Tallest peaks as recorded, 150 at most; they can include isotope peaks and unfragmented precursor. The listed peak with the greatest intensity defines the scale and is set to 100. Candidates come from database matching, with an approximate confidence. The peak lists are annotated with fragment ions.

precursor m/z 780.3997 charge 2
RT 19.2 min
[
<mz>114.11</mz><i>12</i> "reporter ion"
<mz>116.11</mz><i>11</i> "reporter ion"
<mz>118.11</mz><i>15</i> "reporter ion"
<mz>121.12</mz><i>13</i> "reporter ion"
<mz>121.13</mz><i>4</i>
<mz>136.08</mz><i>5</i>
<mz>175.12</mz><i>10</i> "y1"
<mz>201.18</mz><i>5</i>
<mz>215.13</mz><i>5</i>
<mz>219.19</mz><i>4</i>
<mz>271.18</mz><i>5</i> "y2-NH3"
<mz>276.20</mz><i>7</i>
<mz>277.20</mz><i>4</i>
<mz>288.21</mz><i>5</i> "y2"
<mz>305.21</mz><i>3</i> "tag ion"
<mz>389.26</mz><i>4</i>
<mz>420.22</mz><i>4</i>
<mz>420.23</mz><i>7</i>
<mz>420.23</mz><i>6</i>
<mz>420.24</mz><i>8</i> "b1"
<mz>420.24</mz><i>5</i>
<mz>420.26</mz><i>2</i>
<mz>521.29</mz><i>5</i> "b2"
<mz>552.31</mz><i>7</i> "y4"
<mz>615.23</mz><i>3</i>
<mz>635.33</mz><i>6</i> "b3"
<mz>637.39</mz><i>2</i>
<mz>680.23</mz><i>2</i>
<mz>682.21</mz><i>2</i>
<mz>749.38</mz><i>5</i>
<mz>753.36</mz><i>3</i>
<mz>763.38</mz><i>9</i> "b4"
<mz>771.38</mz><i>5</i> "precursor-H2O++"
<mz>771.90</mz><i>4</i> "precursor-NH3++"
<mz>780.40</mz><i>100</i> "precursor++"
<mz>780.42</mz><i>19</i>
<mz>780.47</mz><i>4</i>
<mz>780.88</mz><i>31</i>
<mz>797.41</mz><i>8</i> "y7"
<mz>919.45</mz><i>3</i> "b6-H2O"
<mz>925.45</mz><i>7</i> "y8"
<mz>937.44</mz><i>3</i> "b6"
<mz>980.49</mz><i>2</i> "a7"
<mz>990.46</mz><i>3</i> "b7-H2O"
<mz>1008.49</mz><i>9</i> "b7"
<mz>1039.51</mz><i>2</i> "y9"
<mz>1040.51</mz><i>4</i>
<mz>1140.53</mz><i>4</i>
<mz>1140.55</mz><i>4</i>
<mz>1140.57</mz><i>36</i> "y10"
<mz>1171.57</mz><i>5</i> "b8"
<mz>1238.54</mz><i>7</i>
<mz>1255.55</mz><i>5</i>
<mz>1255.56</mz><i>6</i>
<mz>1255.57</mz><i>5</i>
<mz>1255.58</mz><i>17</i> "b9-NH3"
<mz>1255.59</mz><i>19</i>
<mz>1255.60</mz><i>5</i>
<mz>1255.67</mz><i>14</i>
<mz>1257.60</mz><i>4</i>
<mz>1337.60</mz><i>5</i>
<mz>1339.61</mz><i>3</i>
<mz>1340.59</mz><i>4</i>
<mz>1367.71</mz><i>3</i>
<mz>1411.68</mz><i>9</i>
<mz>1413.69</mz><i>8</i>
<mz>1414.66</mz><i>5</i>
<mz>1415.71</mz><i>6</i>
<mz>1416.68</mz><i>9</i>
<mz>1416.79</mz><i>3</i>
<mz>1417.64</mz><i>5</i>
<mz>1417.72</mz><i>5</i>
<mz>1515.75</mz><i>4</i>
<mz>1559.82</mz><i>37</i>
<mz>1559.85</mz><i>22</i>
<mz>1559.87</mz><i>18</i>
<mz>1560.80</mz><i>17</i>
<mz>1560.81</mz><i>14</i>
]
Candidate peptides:
- (itraq8)-DTNQSSAYTLR - 0.99
Modified residues: an iTRAQ 8-plex tag on the N-terminus
Mass error: -2.9 ppm
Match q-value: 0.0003
Species: Felis catus
Stretches of unproven order: none

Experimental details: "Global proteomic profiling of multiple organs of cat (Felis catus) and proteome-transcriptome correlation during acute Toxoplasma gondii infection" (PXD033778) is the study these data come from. In terms of species, the sample is from Felis catus. Sample conditions: time: 7 days post-infection. Proteins were subjected to digestion with trypsin. Instrument: TripleTOF 5600.